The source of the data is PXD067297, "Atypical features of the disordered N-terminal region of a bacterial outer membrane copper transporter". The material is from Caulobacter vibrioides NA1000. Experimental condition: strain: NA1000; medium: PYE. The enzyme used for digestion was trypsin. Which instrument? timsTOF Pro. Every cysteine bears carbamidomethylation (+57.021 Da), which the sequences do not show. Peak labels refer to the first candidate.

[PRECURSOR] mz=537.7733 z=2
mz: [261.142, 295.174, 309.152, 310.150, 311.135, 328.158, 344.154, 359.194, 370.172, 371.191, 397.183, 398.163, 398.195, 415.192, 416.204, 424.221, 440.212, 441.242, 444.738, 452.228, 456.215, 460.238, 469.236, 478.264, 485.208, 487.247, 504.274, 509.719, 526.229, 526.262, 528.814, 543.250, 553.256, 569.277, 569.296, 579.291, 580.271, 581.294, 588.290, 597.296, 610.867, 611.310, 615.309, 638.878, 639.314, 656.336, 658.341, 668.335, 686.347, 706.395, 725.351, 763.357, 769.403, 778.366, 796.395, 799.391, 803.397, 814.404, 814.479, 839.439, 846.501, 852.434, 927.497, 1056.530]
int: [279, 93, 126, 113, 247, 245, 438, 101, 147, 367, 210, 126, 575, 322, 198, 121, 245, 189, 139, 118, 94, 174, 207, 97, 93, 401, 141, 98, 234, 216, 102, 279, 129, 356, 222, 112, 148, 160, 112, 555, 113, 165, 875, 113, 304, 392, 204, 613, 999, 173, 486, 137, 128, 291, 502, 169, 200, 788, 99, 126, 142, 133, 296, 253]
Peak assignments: 261.142 is y2 | 460.238 is y4 | 588.290 is y5 | 803.397 is y8 | 359.194 is b4 | 487.247 is b6 | 615.309 is b7 | 686.347 is b8 | 814.404 is b9 | 927.497 is b10 | 371.191 is y3-18 | 469.236 is b6-18 | 597.296 is b7-18 | 668.335 is b8-18 | 796.395 is b9-18 | 344.154 is int. SGAQ | 441.242 is int. QAQL
Best match: ASLSGAQAQLE - confident
Modifications: none
Chemical formula: C44H75N13O18
Calculated mass: 1073.5353 Da
Precursor error: -3.0 ppm
Explained intensity: 44%
Cleavages seen: 7 of 10
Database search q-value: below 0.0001
Neutral mass: 1073.532 Da
Cleavage: one end was not made by the enzyme